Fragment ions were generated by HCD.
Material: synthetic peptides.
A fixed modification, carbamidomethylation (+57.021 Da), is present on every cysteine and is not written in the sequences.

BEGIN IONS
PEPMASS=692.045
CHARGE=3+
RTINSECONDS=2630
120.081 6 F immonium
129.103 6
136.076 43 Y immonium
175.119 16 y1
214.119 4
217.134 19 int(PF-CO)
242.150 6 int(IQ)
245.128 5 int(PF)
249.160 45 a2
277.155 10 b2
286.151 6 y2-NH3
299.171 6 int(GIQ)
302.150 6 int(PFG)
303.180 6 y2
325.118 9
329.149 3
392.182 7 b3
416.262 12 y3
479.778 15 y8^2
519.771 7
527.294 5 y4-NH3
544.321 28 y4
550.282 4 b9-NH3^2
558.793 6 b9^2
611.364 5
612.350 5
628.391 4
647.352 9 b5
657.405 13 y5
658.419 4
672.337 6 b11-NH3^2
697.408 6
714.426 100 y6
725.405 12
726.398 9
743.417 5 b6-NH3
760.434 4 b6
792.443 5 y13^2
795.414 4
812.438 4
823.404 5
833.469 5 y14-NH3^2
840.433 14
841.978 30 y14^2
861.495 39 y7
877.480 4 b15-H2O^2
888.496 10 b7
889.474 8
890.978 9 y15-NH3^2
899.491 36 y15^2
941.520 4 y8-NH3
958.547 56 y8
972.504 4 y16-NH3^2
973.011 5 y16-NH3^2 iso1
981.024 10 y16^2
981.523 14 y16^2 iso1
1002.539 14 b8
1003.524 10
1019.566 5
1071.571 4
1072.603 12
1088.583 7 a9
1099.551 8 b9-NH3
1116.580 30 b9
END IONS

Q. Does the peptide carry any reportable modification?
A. Negative.

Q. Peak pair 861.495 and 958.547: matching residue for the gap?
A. Peak-to-peak difference 97.052; matches proline (P), residue mass 97.053.

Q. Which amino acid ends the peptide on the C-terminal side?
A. Residue: arginine (R).

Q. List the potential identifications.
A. LYDVRIQNNPFGIQIQR (prob. 99%)

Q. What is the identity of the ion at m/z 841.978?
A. You are looking at y14^2 at m/z 841.978, which corresponds to the last 14 residues (VRIQNNPFGIQIQR), charge 2+.

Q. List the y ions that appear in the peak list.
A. y1, y2, y3, y4, y5, y6, y7, y8, y13, y14, y15 and y16.